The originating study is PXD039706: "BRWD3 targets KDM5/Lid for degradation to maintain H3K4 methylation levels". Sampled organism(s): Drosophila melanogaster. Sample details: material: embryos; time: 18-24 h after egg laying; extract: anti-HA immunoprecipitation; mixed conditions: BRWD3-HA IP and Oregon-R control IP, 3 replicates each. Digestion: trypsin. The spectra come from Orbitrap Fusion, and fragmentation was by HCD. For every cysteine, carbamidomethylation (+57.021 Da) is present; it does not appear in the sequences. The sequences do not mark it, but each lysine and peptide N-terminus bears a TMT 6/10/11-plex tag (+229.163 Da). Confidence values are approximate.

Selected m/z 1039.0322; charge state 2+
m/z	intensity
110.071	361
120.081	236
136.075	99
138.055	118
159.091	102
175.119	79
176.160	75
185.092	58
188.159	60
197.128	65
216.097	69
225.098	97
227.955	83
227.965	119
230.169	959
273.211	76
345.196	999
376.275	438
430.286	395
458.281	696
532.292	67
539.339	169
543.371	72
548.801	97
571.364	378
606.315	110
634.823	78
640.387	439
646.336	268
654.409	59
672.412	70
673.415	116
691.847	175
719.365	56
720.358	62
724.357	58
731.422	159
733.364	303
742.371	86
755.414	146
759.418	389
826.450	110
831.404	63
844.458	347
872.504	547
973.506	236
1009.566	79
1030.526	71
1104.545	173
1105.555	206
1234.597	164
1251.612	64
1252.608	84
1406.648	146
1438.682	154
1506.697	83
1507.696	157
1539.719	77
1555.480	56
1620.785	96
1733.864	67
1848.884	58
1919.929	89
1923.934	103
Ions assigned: 376.28 -> y1 | 539.34 -> y2 | 640.39 -> y3 | 755.41 -> y4 | 826.45 -> y5 | 1506.70 -> y11 | 345.20 -> b1 | 458.28 -> b2 | 571.36 -> b3 | 672.41 -> b4 | 844.46 -> b6 | 973.51 -> b7 | 1104.55 -> b8 | 1251.61 -> b9 | 430.29 -> a2 | 543.37 -> a3 | 1030.53 -> parent-17^2 | 120.08 -> immonium F | 136.08 -> immonium Y | 230.17 -> intact tag | 1105.56 -> b8 isotope | 1252.61 -> b9 isotope
Match: DIITGDEMFADTYK 99%
Modifications: only the fixed ones; Elemental formula: C87[13C]8H147N17[15N]2O30S; Theoretical neutral mass: 2076.0491 Da; Share of listed intensity explained: 55%; Cleavages seen: 12 of 13; Measured neutral mass: 2076.050 Da